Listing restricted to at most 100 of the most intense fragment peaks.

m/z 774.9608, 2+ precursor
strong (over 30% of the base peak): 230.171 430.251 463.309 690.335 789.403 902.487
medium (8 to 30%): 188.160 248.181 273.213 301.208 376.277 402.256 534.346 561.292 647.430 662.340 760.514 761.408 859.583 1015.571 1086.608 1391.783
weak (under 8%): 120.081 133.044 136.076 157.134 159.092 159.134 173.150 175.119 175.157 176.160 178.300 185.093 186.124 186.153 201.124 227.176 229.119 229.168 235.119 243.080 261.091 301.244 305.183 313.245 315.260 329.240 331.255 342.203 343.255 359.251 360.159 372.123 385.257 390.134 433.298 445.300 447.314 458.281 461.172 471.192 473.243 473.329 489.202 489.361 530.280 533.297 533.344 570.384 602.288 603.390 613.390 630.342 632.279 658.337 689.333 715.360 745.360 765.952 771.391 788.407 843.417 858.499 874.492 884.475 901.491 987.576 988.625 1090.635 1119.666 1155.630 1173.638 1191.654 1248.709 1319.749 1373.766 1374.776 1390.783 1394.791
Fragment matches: 230.17: intact tag | 690.34: b4 | 789.40: b5 | 902.49: b6 | 430.25: b2 | 463.31: y2 | 534.35: y3 | 376.28: y1 | 561.29: b3 | 647.43: y4 | 301.21: b1 | 1015.57: b7 | 662.34: a4 | 760.51: y5 | 273.21: a1 | 402.26: a2 | 761.41: a5 | 859.58: y6 | 1086.61: b8 | 533.30: a3 | 874.49: a6 | 988.63: y7 | 1119.67: y8 | 261.09: int(EM) | 390.13: int(EME) | 360.16: int(MEV) | 987.58: a7 | 229.12: int(EV) | 1248.71: y9 | 489.20: int(EMEV) | 342.20: int(EVL) | 372.12: int(EME-H2O) | 765.95: p-H2O²⁺ | 227.18: int(LL) | 359.25: y1-NH3 | 445.30: y2-H2O | 1173.64: b9 | 771.39: b5-H2O | 473.24: int(MEVL) | 201.12: int(EV-CO) | 884.48: b6-H2O | 243.08: int(EM-H2O) | 1155.63: b9-H2O
Possible sequences: {"[TMT6plex]-AEMEVLLASK[TMT6plex]": "secure, 99%"}
Precursor error: +4.6 ppm
Matched intensity: 82%
Cleavages seen: 9 of 9
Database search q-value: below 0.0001
Species: Mus musculus
Residues the ladder does not order: none

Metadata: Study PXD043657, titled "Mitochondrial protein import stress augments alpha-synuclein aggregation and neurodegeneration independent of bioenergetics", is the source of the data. Sample source (organism): Mus musculus. The digesting enzyme was trypsin. These spectra were measured on Orbitrap Fusion Lumos.